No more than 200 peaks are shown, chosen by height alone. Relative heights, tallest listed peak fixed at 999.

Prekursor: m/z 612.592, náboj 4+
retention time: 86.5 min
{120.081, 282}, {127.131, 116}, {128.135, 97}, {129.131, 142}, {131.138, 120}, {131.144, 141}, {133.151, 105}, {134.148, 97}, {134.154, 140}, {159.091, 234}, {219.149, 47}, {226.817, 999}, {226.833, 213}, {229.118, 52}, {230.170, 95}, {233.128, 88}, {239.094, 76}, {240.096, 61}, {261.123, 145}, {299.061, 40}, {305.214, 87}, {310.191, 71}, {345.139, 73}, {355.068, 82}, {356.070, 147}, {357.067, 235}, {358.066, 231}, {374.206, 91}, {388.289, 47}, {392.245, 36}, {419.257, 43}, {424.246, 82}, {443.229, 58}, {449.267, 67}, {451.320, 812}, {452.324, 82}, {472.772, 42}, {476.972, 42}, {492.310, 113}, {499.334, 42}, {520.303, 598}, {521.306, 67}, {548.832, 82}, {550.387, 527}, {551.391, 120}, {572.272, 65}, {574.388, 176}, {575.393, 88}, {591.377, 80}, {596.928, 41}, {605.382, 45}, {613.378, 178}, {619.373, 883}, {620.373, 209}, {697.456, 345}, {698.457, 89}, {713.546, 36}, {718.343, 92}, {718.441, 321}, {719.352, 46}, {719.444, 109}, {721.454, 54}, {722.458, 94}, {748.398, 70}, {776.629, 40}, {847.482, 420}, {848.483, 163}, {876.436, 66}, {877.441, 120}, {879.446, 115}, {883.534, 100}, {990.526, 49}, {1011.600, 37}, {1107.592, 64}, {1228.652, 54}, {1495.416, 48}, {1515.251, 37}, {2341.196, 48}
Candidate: [TMTpro]-SGAVVEPYLSEQWFVK[TMTpro]
Confidence: confident, 99%
Formula: C103[13C]14H177N21[15N]4O31
Calculated monoisotopic mass: 2446.3393 Da
Backbone bonds with an ion: 12 of 15
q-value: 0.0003
From protein: Valine--tRNA ligase (valS, Q6MQK8)
Position in protein: 351-366
Neutral mass: 2446.339 Da
Interpreted peaks:
- 120.081: imm F
- 127.131: reporter ion
- 128.135: reporter ion
- 129.131: reporter ion
- 131.138: reporter ion
- 131.144: reporter ion
- 133.151: reporter ion
- 134.148: reporter ion
- 134.154: reporter ion
- 159.091: imm W
- 229.118: internal VE
- 233.128: internal PY-CO
- 261.123: internal PY
- 305.214: tag ion
- 345.139: internal SEQ
- 374.206: internal PYL
- 392.245: b1
- 449.267: b2
- 451.320: y1
- 452.324: y1 M+1
- 492.310: a3
- 520.303: b3
- 521.306: b3 M+1
- 550.387: y2
- 551.391: y2 M+1
- 591.377: a4
- 619.373: b4
- 620.373: b4 M+1
- 697.456: y3
- 698.457: y3 M+1
- 718.343: internal PYLSEQ
- 718.441: b5
- 719.352: internal PYLSEQ M+1
- 719.444: b5 M+1
- 847.482: b6
- 848.483: b6 M+1
- 883.534: y4
- 1011.600: y5
- 1107.592: b8

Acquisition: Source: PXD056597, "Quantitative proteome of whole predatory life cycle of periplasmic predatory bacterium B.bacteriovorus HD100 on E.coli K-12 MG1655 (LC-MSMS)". The origin of the sample is Bdellovibrio bacteriovorus HD100. Sample details: strain: HD100 and K-12 MG1655; material: cell pellet; genotype: wild type; medium: Ca/HEPES buffer. Protein cleavage by trypsin. The peptides were measured on Orbitrap Fusion Lumos.